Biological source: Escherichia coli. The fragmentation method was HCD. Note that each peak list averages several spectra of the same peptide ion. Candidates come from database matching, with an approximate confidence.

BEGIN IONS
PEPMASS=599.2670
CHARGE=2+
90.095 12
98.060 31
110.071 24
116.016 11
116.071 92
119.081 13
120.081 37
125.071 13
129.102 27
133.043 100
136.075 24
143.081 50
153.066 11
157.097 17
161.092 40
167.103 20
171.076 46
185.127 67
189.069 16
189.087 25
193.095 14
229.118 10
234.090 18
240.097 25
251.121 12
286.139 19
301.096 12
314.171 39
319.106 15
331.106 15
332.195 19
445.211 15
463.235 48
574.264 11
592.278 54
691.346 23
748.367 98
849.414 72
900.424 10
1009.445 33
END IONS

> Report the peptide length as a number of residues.
Number of residues: 10.

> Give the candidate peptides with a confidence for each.
STC(+57.02)TGVEMFR(+10.01)
Posterior probability: 99%

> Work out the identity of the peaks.
120.08: Imm-F | 129.10: int GV-CO | 133.04: Imm-C(cam) | 157.10: int GV | 161.09: a2 | 171.08: b2-H2O | 185.13: y1 | 189.09: b2 | 229.12: int VE | 286.14: int GVE | 301.10: int C(+57.02)TG-H2O | 319.11: int C(+57.02)TG | 331.11: b3-H2O | 332.20: y2 | 463.24: y3 | 574.26: y4-H2O | 592.28: y4 | 691.35: y5 | 748.37: y6 | 849.41: y7 | 1009.45: y8

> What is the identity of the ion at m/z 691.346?
The ion observed at m/z 691.346 is y5. It represents the last 5 residues (VEMFR), charge 1+.

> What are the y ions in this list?
y1, y2, y3, y4, y5, y6, y7 and y8.